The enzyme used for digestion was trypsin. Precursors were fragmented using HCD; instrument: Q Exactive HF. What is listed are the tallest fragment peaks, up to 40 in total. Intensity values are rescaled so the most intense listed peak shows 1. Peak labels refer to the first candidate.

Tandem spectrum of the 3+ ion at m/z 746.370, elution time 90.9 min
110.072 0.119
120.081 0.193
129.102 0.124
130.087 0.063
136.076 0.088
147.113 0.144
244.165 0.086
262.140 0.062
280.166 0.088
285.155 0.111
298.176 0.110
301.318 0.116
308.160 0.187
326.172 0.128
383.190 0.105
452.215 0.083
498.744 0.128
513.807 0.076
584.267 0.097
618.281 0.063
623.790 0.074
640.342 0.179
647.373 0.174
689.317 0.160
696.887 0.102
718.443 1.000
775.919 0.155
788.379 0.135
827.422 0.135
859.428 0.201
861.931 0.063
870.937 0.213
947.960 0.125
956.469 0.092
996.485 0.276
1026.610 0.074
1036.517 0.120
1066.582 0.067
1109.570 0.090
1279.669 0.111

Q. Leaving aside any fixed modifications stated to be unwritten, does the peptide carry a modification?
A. Yes, cyclisation to pyroglutamate on the N-terminus.

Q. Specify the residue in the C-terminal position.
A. Lysine (K)

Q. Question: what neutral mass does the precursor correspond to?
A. Mass (neutral) 2236.088 Da, computed as (m/z − 1.00728) × 3.

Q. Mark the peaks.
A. {"110.072": "H immonium", "129.102": "y1-H2O+", "130.087": "y1-NH3+", "147.113": "y1+", "262.140": "y2+", "285.155": "internal IGN", "298.176": "a3+", "308.160": "b3-H2O+", "326.172": "b3+", "383.190": "b4+", "498.744": "y9++", "584.267": "b6+", "618.281": "y5+", "640.342": "y12++", "689.317": "y6+", "696.887": "y13++", "775.919": "y15++", "788.379": "y7+", "827.422": "y16++", "859.428": "y8+", "861.931": "y17-H2O++", "870.937": "y17++", "947.960": "y19-NH3++", "956.469": "y19++", "996.485": "y9+", "1109.570": "y10+", "1279.669": "y12+"}

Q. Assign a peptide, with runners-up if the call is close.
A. (pyro)-QTIGNSCGTIGLIHAVANNQDK (very strong)